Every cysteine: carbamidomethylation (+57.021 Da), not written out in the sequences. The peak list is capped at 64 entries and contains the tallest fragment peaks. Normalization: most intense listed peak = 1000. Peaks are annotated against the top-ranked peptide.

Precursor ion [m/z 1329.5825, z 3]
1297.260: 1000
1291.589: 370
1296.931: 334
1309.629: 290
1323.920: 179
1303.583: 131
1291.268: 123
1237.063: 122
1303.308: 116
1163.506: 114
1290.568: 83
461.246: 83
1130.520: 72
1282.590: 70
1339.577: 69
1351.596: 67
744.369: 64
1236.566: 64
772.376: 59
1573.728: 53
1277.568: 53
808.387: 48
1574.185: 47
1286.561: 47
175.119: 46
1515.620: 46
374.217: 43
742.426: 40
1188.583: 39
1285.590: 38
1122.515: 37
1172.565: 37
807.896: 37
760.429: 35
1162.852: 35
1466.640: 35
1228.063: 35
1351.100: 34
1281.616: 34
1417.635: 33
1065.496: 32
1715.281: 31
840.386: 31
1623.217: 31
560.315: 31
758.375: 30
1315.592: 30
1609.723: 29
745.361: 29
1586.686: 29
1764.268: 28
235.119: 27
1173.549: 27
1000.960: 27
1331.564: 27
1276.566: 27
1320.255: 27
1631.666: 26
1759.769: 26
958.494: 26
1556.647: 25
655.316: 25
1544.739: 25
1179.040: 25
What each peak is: y1 (175.119), y3 (374.217), y4 (461.246), y5 (560.315), y7 (840.386), y11 (1286.561), y13 (1515.620), y25++ (1339.577), b8 (744.369), b12 (1172.565), b13 (1309.629), b13++ (655.316), b15++ (772.376), b16++ (807.896), b21++ (1000.960), b22++ (1065.496), b23++ (1122.515), b24++ (1179.040), b25++ (1236.566), b27++ (1351.100), b31++ (1574.185), y7-H3PO4 (742.426), y9-H3PO4 (958.494), y11-H3PO4 (1188.583), y13-H3PO4 (1417.635), y25-H3PO4++ (1290.568), b25-NH3++ (1228.063), precursor-H3PO4+++ (1296.931), precursor-NH3+++ (1323.920), b25++ iso1 (1237.063), precursor-H3PO4+++ iso1 (1297.260), b27++ iso1 (1351.596)
Best hit: TGGIGDSRPPSFHPHAGGGSQENLDNDTETDS[Phospho]LVSAQR (confidence 75%); alternatively TGGIGDSRPPSFHPHAGGGSQENLDNDTET[Phospho]DSLVSAQR (confidence 10%)
The doubt is over which residue is modified.
Source protein: Segment polarity protein dishevelled homolog DVL-3 (DVL3, Q92997) | Position in protein: 106-143 | Species: Homo sapiens | Precursor neutral mass: 3985.726 Da

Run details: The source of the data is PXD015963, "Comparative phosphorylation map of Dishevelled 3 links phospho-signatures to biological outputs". Species of origin: Homo sapiens. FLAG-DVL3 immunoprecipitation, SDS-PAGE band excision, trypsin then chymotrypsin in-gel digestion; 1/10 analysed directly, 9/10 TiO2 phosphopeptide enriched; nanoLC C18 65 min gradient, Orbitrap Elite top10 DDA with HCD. Sample details: strain: HEK293T; material: cells, anti-FLAG immunoprecipitate (DVL3 gel band); genotype: FLAG-DVL3 overexpression; treatment: CK2α co-expression; extract: TiO2 phosphopeptide enrichment. Digest: trypsin. Fragmentation was carried out by HCD, with LTQ Orbitrap Elite as the instrument.